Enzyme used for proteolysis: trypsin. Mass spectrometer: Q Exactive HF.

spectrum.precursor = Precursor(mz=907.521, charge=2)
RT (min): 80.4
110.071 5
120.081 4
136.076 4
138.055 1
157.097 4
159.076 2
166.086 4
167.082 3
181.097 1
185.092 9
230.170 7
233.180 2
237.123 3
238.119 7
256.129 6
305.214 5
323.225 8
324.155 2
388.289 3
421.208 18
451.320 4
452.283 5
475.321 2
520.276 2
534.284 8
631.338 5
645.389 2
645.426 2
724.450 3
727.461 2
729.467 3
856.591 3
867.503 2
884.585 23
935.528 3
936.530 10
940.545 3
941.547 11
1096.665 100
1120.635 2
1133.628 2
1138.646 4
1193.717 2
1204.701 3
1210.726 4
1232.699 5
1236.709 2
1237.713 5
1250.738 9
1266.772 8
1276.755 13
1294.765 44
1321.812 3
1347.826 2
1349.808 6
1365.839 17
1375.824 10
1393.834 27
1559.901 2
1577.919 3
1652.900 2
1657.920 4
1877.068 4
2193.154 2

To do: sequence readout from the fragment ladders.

The precursor ion at m/z 907.521 carries charge 2+, so its neutral mass is 1813.027 Da.

y series read C-terminus first; origin at water plus a proton (19.018):
y1 166.086: +147.068 = F
y2 237.123: +71.037 = A
y3 324.155: +87.032 = S
y4 421.208: +97.053 = P
y5 520.276: +99.068 = V
Gap between the last y ion and the whole peptide (MH+): 1293.76 = residues not identified by this step

With a proton (1.007) as the starting point, the b ladder from the N-terminus reads:
b1 452.283: +451.276 = F with the terminal +304.21
b2 884.585: +432.302 = K(+304.21)
b4 1096.665: +212.080 = possibly D + P (order not shown)
b5 1193.717: +97.052 = P
b6 1294.765: +101.048 = T
b7 1393.834: +99.069 = V
b9 1577.919: +184.085 = possibly P + S (order not shown)
Taking water and the last b ion from MH+ leaves 218.11 = possibly A + F (order not shown)

That gives [TMTpro]-FK[TMTpro][212.080 Da]PTVPSAF; these steps do not settle the rest.

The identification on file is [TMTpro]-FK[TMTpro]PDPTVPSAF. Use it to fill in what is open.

PD weighs 212.080, for the gap of 212.080.
Total: 1813.027 Da calculated, 1813.027 Da from the precursor.

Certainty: firm, 99%
Matched peaks:
1096.665 b4
1294.765 b6
1393.834 b7
884.585 b2
421.208 y4
1365.839 a7
1276.755 b6-H2O
1375.824 b7-H2O
185.092 int PS
1266.772 a6
238.119 int PSA-H2O
256.129 int PSA
452.283 b1
305.214 intact tag
166.086 y1
120.081 imm(F)
157.097 int PS-CO
237.123 y2
167.082 int PS-H2O
856.591 a2
1577.919 b9
324.155 y3
645.389 int K[TMTpro]PD
159.076 int SA
1193.717 b5
520.276 y5
1559.901 b9-H2O